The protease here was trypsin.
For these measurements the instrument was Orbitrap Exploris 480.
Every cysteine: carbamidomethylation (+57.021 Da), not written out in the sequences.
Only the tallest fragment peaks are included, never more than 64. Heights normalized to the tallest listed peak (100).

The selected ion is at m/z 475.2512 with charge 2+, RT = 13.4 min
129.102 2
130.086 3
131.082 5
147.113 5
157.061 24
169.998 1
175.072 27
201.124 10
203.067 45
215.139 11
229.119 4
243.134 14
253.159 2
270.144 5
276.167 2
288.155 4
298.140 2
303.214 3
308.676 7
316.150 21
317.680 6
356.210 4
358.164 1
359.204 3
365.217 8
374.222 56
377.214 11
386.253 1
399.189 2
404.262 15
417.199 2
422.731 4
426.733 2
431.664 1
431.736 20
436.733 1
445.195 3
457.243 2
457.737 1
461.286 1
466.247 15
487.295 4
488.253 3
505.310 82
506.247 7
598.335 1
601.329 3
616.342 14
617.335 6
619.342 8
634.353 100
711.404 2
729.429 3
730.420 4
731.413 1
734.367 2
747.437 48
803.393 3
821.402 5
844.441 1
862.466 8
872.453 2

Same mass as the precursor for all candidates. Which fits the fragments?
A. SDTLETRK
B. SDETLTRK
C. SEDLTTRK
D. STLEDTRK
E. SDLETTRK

SDLETTRK, option E. Matches among the b and y ions: 10 for A, 9 for B, 9 for C, 6 for D and 15 for E.

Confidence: almost certain, 99%
Marked peaks: 129.102: y1-18, 130.086: y1-17, 147.113: y1, 175.072: a2, 201.124: DL-28 internal, 203.067: b2, 215.139: LE-28 internal, 229.119: DL internal, 243.134: LE internal, 253.159: y4^2, 288.155: a3, 298.140: b3-18, 303.214: y2, 308.676: y5-18^2, 316.150: b3, 317.680: y5^2, 358.164: DLE internal, 359.204: TTR internal, 365.217: y6-18^2, 374.222: y6^2, 386.253: y3-18, 404.262: y3, 417.199: a4, 422.731: y7-18^2, 431.736: y7^2, 445.195: b4, 466.247: precursor-18^2, 487.295: y4-18, 505.310: y4, 616.342: y5-18, 634.353: y5, 729.429: y6-18, 747.437: y6, 803.393: b7, 862.466: y7